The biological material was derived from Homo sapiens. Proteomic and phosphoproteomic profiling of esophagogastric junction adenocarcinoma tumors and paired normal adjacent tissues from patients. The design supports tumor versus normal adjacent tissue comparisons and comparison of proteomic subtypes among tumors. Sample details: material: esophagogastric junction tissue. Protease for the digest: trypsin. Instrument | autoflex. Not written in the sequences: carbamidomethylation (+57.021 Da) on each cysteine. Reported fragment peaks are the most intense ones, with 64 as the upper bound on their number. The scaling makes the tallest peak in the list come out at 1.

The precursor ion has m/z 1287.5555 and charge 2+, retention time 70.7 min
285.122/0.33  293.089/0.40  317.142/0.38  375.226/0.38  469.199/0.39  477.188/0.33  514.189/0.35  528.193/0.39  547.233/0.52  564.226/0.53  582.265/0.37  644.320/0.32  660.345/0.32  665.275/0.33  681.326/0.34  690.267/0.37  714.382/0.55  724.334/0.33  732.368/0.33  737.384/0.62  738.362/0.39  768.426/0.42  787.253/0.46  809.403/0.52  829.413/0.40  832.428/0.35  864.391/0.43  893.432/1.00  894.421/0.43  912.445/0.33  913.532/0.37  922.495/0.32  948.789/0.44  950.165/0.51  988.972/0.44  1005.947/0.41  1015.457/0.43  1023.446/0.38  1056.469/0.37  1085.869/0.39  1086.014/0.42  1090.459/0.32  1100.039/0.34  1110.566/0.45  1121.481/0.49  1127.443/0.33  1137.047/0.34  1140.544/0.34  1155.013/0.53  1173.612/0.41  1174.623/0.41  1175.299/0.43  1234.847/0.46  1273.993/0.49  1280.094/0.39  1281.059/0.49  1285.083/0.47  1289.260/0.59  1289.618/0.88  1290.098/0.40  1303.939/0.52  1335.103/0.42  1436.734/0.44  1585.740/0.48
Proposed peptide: not identified